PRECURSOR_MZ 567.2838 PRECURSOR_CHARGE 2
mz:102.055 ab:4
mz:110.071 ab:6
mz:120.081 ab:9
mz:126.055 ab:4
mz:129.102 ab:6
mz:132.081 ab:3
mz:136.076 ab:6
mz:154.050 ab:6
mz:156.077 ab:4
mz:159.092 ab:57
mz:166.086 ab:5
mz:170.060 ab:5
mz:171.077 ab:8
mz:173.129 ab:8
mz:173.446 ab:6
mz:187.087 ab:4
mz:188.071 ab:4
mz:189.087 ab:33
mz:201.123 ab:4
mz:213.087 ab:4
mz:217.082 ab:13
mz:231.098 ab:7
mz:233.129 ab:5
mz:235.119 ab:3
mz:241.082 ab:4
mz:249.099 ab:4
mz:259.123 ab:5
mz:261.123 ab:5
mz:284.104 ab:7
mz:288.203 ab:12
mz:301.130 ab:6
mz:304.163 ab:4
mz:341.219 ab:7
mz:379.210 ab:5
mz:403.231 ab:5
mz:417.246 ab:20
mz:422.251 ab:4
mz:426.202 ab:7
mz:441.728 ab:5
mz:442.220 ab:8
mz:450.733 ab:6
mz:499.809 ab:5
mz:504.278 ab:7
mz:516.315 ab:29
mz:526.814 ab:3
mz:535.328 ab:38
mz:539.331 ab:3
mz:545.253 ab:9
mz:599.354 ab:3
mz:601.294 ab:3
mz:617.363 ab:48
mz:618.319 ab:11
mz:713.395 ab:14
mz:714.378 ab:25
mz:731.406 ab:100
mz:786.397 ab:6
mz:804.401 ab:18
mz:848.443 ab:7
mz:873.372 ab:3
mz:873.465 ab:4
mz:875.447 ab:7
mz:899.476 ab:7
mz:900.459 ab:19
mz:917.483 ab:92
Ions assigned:
mz,ion
288.20,y2 +RL
417.25,y3 +E
516.32,y4 +V
617.36,y5 +T
731.41,y6 +N
917.48,y7 +W
217.08,b2 +SE
599.35,y5-H2O
713.40,y6-H2O
714.38,y6-NH3
899.48,y7-H2O
900.46,y7-NH3
450.73,y7-NH3++
189.09,a2
173.13,internal TV-CO
201.12,internal TV
301.13,internal WN
102.06,immonium E
159.09,immonium W
Candidate: SEWNTVERL (confidence 0.99)
Modified residues: none | Intensity explained: 63% | Bonds covered: 6 of 8 | Source protein: Pescadillo homolog (PES1, O00541) | Observed mass: 1132.553 Da | Order not fixed by the main ion series: S1-E2, R8-L9

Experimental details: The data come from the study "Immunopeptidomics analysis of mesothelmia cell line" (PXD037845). This sample is of Homo sapiens origin. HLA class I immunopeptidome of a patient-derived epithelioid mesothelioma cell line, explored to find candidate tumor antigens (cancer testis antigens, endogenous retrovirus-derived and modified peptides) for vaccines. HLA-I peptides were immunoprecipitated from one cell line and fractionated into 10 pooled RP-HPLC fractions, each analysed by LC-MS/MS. The workflow contained no protease digestion step. Tandem mass spectra were obtained on Orbitrap Fusion.